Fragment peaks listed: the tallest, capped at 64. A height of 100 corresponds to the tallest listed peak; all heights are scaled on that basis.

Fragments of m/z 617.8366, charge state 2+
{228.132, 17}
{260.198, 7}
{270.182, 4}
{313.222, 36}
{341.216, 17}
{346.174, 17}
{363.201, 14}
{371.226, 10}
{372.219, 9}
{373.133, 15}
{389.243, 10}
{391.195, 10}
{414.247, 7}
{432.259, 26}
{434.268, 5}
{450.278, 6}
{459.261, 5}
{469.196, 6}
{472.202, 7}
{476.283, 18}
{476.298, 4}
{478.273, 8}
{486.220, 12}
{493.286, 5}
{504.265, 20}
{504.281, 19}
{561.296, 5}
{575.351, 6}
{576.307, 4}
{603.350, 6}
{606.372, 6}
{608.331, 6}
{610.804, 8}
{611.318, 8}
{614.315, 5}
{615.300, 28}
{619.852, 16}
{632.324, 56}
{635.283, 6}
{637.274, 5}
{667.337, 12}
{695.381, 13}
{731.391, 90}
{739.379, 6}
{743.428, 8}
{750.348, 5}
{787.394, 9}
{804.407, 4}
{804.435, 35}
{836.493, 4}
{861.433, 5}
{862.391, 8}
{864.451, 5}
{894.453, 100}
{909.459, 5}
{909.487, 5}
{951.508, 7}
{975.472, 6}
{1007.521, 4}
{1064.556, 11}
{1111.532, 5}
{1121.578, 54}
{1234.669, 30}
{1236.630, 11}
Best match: LGGLYVQDEIK
ID confidence: near certain
Mods: none
Formula: C56H91N13O18
Mass error: -1.5 ppm
Intensity explained: 66%
Cleavages seen: 9 of 10
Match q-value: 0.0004
Source protein: TonB-dependent outer membrane channel HutA (hutA, A0A0H3CA06)
Protein positions: 422-432
Organism: Caulobacter vibrioides
Neutral mass: 1233.659 Da
Termini: one end was not made by the enzyme
Residues the ladder does not order: I10-K11
Fragment matches: 228.132 = b3; 260.198 = y2; 313.222 = a4; 341.216 = b4; 371.226 = y3-H2O; 372.219 = y3-NH3; 373.133 = int. QDE; 389.243 = y3; 391.195 = int. YVQ; 472.202 = int. VQDE; 476.283 = a5; 486.220 = int. QDEI; 504.265 = y4; 504.281 = b5; 561.296 = y10^2; 575.351 = a6; 603.350 = b6; 614.315 = y5-H2O; 615.300 = y5-NH3; 632.324 = y5; 731.391 = y6; 894.453 = y7; 975.472 = b9; 1007.521 = y8; 1064.556 = y9; 1121.578 = y10; 1234.669 = p

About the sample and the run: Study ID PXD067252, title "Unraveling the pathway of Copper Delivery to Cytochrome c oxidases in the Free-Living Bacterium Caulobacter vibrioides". Organism(s): Caulobacter vibrioides NA1000. The sample: strain: NA1000; material: whole cells. The proteins were cleaved with trypsin. The instrument was timsTOF Pro.